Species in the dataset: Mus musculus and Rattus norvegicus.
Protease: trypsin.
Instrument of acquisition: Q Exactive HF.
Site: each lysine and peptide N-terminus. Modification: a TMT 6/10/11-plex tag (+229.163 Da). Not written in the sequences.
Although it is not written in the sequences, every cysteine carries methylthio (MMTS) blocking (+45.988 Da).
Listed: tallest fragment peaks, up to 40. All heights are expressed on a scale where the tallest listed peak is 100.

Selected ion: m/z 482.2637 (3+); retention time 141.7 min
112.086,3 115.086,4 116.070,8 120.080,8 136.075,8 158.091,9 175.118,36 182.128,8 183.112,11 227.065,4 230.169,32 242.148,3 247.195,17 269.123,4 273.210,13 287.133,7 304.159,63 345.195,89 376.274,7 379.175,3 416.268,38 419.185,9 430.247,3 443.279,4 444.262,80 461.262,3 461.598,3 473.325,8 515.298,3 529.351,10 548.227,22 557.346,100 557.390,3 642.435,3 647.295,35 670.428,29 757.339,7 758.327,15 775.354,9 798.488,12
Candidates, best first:
1. DVLLQVEDER (confidence 99%)
Calculated mass: 1443.7772 Da
Intensity explained: 84%
Cleavages seen: 9 of 9
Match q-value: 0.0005
Observed mass: 1443.769 Da
Order not shown by the fragments: none
Peaks accounted for: 112.086: immonium R-NH3, 158.091: y1-NH3, 175.118: y1, 230.169: cleaved tag, 242.148: internal-LQ, 287.133: y2-NH3, 304.159: y2, 345.195: b1, 379.175: y6-H2O++, 416.268: a2, 419.185: y3, 444.262: b2, 529.351: a3, 548.227: y4, 557.346: b3, 642.435: a4, 647.295: y5, 670.428: b4, 757.339: y6-H2O, 758.327: y6-NH3, 775.354: y6, 798.488: b5